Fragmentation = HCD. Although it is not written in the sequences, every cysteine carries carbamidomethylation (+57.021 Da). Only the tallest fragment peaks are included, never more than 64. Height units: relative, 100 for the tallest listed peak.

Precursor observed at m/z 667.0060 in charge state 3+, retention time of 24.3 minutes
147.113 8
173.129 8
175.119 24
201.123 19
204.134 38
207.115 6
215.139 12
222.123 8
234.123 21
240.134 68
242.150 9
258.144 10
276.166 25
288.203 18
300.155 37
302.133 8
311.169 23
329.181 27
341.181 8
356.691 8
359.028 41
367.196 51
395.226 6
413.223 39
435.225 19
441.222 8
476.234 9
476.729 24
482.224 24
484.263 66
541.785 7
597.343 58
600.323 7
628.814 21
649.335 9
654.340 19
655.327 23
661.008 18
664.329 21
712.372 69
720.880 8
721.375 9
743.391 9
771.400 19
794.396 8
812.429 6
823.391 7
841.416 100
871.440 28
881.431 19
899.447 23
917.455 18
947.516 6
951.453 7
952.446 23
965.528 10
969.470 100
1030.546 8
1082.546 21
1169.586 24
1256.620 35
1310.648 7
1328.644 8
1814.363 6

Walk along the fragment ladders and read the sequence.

The uncharged mass of the precursor at m/z 667.0060 (3+) is 1997.996 Da.

y series read C-terminus first; origin at water plus a proton (19.018):
y1 175.119: +156.101 = R
y2 276.166: +101.047 = T
y3 413.223: +137.057 = H
y4 484.263: +71.040 = A
y5 597.343: +113.080 = L/I
y6 712.372: +115.029 = D
y7 841.416: +129.044 = E
y8 969.470: +128.054 = Q
y9 1082.546: +113.076 = L/I
y10 1169.586: +87.040 = S
y11 1256.620: +87.034 = S
From the last y ion up to MH+: 742.38 = a gap, left open

b series, N-terminal end first, starting from the mass of a proton (1.007):
b2 258.144: +257.137 = a gap (could be E + K, or R + T, in either order)
b3 329.181: +71.037 = A
b(n) 743.391: +414.210 = a gap, left open
b(n) 917.455: +174.064 = a mass that would fit S + S
b(n) 1030.546: +113.091 = L/I

Combined: <257.137>A<414.210>SSLQEDLAHTR. These steps give only the mass of each gap. Read L as L or I.

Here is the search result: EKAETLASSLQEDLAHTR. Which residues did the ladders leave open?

EK accounts for the 257.137 gap (calc. 257.138).
ETLA accounts for the 414.210 gap (calc. 414.211).
The whole peptide comes to 1998.002 Da, against 1997.996 measured.

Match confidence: near certain, 99%
Peak labels:
int. SL-CO 173.129
y1 175.119
int. SL 201.123
y3++ 207.115
int. TL 215.139
y4-NH3++ 234.123
b2-H2O 240.134
int. LQ 242.150
b2 258.144
y2 276.166
int. DLA 300.155
int. AET 302.133
b3-H2O 311.169
b3 329.181
y6++ 356.691
y3 413.223
y8-H2O++ 476.234
y8-NH3++ 476.729
y4 484.263
y9++ 541.785
y5 597.343
y11++ 628.814
b6-H2O 654.340
b6-NH3 655.327
p-H2O+++ 661.008
y12++ 664.329
y6 712.372
y13++ 720.880
b7 743.391
y14++ 771.400
y7-H2O 823.391
y7 841.416
y16++ 871.440
b9-H2O 899.447
b9 917.455
y8-H2O 951.453
y8-NH3 952.446
y8 969.470
b10 1030.546
y9 1082.546
y10 1169.586
y11 1256.620
y12-NH3 1310.648